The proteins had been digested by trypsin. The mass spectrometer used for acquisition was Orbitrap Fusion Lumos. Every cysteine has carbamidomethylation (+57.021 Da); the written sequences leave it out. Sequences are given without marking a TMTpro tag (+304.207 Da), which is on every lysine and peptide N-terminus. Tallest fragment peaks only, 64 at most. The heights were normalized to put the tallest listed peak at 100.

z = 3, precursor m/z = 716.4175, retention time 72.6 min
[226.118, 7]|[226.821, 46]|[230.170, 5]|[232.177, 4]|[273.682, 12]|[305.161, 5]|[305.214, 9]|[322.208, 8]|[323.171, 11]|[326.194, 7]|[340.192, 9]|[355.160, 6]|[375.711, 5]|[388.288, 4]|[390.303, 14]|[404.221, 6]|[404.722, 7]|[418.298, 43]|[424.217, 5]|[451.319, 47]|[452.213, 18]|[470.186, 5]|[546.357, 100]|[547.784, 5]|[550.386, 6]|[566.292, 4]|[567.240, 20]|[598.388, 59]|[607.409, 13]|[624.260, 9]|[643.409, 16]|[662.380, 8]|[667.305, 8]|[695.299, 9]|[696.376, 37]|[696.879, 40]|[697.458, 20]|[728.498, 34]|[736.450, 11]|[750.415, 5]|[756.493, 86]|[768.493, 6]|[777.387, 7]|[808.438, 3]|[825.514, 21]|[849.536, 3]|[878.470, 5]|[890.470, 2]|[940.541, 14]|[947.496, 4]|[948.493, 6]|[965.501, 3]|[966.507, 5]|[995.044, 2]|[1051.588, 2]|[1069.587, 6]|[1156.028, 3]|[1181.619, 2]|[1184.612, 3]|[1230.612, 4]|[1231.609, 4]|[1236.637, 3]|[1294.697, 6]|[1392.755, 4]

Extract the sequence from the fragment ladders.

The precursor has m/z 716.4175 and charge 3+, which gives a neutral mass of 2146.231 Da.

The y ladder begins at 19.018 (water plus a proton) and is read from the C-terminus:
y1 451.319: +432.301 = K(+304.21)
y2 598.388: +147.069 = F
y3 697.458: +99.070 = V
y4 768.493: +71.035 = A
y5 825.514: +57.021 = G
y6 940.541: +115.027 = D
y7 1069.587: +129.046 = E
y9 1294.697: +225.110 = tentatively P + Q, order unknown
MH+ exceeds the last y ion by 852.54, corresponding to a stretch of undetermined residues

For the b series, read from the N-terminus and start from a proton (1.007):
b1 418.298: +417.291 = L/I with the terminal +304.21
b2 546.357: +128.059 = Q
b3 643.409: +97.052 = P
b4 756.493: +113.084 = L/I

Given the precursor mass, the b ion at 756.493 and the y ion at 1294.697 break bonds that are 97.06 apart: P

Partial sequence: LQPLP(225.110 Da)EDGAVFK. Each L may be isoleucine.

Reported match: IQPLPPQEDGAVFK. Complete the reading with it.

The gap of 225.110 is PQ, calculated 225.111.
Its calculated mass is 2146.228 Da, and the precursor gives 2146.231.

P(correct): 99%
Explained peaks: 226.118 -> int(QP) | 305.214 -> tag ion | 323.171 -> int(PPQ) | 355.160 -> int(PQE) | 390.303 -> a1 | 418.298 -> b1 | 451.319 -> y1 | 452.213 -> int(PPQE) | 470.186 -> int(PQED) | 546.357 -> b2 | 567.240 -> int(PPQED) | 598.388 -> y2 | 624.260 -> int(PPQEDG) | 643.409 -> b3 | 696.376 -> y10^2 | 696.879 -> y10^2 iso1 | 697.458 -> y3 | 728.498 -> a4 | 756.493 -> b4 | 768.493 -> y4 | 825.514 -> y5 | 940.541 -> y6 | 1069.587 -> y7 | 1294.697 -> y9
Probably co-isolated: M[Oxidation]NIAGASFANIEGVK/3 at m/z 716.06, with 550.386 -> y2 | 566.292 -> b2 | 607.409 -> y3 | 736.450 -> y4 | 750.415 -> b4 | 849.536 -> y5 | 878.470 -> b6 | 965.501 -> b7